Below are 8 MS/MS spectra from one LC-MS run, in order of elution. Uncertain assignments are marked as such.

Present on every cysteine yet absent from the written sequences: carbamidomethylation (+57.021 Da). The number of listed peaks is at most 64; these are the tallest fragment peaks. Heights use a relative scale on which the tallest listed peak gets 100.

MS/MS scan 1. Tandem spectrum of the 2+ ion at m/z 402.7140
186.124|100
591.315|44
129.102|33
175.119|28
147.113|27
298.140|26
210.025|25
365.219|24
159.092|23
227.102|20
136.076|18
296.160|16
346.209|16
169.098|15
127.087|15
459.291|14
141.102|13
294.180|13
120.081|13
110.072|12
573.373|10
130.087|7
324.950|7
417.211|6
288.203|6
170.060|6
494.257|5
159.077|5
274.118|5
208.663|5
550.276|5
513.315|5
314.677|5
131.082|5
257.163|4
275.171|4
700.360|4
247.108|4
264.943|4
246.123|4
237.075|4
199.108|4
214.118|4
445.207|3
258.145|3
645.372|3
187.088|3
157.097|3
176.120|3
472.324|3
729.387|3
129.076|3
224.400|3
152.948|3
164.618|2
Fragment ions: 147.113 = y1+ | 294.180 = y2+ | 365.219 = y3+ | 494.257 = y4+ | 591.315 = y5+ | 296.160 = y5++ | 214.118 = b2+ | 129.102 = y1-H2O+ | 130.087 = y1-NH3+ | 186.124 = a2+ | 298.140 = PEA internal | 445.207 = PEAF internal | 120.081 = Imm-F
Proposed peptides:
#1 NVPEAFK - 0.80
Neutral mass: 803.413 Da

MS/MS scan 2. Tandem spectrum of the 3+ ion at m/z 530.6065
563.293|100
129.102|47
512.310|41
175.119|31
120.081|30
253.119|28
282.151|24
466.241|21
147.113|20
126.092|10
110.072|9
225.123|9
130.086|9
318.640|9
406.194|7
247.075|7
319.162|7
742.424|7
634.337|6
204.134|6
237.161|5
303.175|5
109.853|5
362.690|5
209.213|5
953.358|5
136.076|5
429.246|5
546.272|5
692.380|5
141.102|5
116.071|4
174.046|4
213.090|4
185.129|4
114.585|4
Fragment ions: nothing assigned
Proposed peptides: no confident match
Neutral mass: 1588.798 Da

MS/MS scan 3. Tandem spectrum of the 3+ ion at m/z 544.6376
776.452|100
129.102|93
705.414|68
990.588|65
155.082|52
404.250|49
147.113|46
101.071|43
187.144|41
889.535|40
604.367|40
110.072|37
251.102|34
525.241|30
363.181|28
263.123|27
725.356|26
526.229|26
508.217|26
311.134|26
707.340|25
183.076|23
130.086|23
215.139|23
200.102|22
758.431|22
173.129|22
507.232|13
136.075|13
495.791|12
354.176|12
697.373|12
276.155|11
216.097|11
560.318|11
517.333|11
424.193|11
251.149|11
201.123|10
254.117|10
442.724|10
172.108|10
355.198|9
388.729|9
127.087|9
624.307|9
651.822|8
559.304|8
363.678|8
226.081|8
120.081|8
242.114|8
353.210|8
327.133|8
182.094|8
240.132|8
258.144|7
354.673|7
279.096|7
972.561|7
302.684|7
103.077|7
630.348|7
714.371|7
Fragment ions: 147.113 = y1+ | 276.155 = y2+ | 404.250 = y3+ | 517.333 = y4+ | 604.367 = y5+ | 302.684 = y5++ | 705.414 = y6+ | 353.210 = y6++ | 776.452 = y7+ | 388.729 = y7++ | 889.535 = y8+ | 990.588 = y9+ | 495.791 = y9++ | 200.102 = b2+ | 129.102 = y1-H2O+ | 130.086 = y1-NH3+ | 258.144 = y2-H2O+ | 182.094 = b2-H2O+ | 183.076 = b2-NH3+ | 311.134 = b3-NH3+ | 424.193 = b4-H2O+ | 525.241 = b5-H2O+ | 526.229 = b5-NH3+ | 624.307 = b6-H2O+ | 725.356 = b7-H2O+ | 101.071 = a1+ | 172.108 = a2+ | 173.129 = TV-CO internal | 187.144 = TL-CO internal | 201.123 = TV internal | 215.139 = TL internal | 216.097 = NT internal
Proposed peptides:
#1 QAQNTVTLATSIKEK - 0.99
Formula: C69H122N20O25 | Theoretical neutral mass: 1630.8890 Da | Error: +1.2 ppm | Share of listed intensity explained: 67% | From protein: Citramalyl-CoA lyase, mitochondrial (CLYBL, Q8N0X4) | Neutral mass: 1630.891 Da | Residues whose order the peaks leave open: Q1-A2, Q3-V6

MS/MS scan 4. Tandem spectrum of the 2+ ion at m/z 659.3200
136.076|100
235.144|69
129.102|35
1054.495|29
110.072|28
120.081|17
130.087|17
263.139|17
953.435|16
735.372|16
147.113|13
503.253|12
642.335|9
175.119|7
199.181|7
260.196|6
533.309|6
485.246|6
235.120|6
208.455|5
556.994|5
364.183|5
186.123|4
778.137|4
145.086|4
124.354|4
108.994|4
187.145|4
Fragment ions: nothing assigned
Proposed peptides: unidentified
Neutral mass: 1316.625 Da

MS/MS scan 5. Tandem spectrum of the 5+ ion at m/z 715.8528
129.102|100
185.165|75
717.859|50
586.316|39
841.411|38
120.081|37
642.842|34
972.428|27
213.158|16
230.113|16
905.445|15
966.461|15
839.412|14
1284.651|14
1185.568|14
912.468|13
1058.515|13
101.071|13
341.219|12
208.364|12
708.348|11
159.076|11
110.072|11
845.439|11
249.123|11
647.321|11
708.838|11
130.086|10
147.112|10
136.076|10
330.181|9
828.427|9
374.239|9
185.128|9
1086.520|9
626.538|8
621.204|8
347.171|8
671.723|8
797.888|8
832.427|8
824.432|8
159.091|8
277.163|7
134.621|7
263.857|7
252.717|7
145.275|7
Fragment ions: nothing assigned
Proposed peptides: unassigned
Neutral mass: 3574.228 Da

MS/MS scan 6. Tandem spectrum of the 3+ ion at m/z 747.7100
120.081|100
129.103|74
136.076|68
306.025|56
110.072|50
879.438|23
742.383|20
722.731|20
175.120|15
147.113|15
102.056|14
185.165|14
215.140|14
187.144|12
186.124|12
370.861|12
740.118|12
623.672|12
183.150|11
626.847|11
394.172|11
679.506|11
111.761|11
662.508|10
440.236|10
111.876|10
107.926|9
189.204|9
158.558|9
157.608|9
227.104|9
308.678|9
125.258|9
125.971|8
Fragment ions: nothing assigned
Proposed peptides: no peptide assigned
Neutral mass: 2240.108 Da

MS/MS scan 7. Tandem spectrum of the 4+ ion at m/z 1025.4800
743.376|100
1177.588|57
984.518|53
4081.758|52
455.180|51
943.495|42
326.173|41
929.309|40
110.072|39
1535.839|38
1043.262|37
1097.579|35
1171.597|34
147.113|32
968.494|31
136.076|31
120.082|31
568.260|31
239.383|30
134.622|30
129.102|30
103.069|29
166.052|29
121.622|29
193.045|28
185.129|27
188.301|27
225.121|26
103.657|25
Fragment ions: nothing assigned
Proposed peptides: unassigned
Neutral mass: 4097.891 Da

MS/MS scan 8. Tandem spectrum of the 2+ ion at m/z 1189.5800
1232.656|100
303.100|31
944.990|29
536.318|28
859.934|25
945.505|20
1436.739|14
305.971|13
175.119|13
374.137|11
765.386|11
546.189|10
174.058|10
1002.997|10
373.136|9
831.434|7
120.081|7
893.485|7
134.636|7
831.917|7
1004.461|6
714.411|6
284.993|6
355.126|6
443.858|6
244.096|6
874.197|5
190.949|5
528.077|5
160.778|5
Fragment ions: nothing assigned
Proposed peptides: none found
Neutral mass: 2377.145 Da

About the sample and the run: Origin (species): Homo sapiens. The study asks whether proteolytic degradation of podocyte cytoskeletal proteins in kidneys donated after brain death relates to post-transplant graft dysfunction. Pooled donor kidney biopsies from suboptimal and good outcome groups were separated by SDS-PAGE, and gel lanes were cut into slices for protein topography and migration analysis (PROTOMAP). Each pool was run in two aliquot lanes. The sample: run type: fraction series; material: kidney cortex biopsy, pooled; fraction: gel slice 16. Proteolysis: trypsin. Measured on Q Exactive HF.